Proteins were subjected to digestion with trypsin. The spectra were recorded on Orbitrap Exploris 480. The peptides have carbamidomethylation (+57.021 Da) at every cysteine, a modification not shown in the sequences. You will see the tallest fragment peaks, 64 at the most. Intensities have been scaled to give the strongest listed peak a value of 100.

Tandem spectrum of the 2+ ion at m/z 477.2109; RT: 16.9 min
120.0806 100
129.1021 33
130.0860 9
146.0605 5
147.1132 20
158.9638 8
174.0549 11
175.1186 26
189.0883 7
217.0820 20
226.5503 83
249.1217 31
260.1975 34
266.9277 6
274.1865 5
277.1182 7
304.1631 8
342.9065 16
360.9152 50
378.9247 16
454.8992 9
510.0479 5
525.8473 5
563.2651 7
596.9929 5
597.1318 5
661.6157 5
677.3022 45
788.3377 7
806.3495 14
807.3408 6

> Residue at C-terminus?
The residue is arginine (R).

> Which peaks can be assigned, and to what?
175.1186: y1
304.1631: y2
563.2651: y4
677.3022: y5
806.3495: y6
277.1182: b2
788.3377: y6-H2O
249.1217: a2
120.0806: Imm-F

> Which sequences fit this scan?
#1 FENCVER 0.99

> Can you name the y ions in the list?
y1, y2, y4, y5 and y6.